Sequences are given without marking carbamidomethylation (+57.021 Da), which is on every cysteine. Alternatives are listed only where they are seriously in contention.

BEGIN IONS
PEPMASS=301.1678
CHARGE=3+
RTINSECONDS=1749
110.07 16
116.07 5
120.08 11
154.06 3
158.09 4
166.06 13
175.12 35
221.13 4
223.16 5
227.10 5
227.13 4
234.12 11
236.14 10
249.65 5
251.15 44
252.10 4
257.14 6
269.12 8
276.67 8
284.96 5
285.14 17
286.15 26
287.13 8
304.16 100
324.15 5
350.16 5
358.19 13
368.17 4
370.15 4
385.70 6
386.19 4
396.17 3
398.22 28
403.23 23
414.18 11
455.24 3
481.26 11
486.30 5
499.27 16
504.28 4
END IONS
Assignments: 175.12: y(1) +R | 304.16: y(2) +E | 403.23: y(3) +V | 504.28: y(4) +T | 251.15: b(2) +IH | 398.22: b(3) +F | 499.27: b(4) +T | 158.09: y(1)-NH3 | 286.15: y(2)-H2O | 385.70: y(6)-H2O++ | 481.26: b(4)-H2O | 223.16: a(2) | 257.14: internal HF-CO | 285.14: internal HF | 110.07: imm H | 120.08: imm F
Match: IHFTVER, probability 99%
Mods: none; Elemental formula: C41H64N12O11; Intensity explained: 70%; Backbone bonds with an ion: 5 of 6

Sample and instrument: In terms of species, the sample is from Homo sapiens. Fragmentation | HCD.